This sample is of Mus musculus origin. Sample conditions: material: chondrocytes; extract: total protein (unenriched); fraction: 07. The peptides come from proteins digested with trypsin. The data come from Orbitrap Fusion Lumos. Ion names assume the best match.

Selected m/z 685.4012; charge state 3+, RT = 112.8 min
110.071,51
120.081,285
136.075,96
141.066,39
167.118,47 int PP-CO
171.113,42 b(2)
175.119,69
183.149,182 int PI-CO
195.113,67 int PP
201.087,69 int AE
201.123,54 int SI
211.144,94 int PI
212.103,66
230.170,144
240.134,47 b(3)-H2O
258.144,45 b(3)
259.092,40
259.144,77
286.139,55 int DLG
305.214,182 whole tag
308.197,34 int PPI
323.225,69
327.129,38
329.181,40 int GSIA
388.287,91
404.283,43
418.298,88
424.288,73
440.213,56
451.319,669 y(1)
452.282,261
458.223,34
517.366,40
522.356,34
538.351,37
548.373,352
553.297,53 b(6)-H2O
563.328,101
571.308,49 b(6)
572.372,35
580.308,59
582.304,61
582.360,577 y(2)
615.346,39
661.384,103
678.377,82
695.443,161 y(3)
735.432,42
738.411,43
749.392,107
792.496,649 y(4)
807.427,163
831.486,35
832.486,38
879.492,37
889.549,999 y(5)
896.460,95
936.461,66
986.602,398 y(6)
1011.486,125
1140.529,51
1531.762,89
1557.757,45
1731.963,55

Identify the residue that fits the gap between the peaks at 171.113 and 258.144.
gap=87.031; residue=serine (S); residue mass=87.032

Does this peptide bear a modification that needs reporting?
Affirmative: a TMTpro tag on K17.

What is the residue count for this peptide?
17 residues.

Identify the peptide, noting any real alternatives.
- LGSIAEIDLGVPPPIMK[TMTpro] (prob. 0.99)

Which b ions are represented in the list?
b2, b3 and b6.

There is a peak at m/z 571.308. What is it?
The signal at m/z 571.308 corresponds to b(6), namely the first 6 residues (LGSIAE), charge 1+.

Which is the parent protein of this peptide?
Serrate RNA effector molecule homolog (Srrt, Q99MR6), residues 134 to 150.

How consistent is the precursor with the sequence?
The m/z calculates to 685.4012, so the error is 0.0 ppm.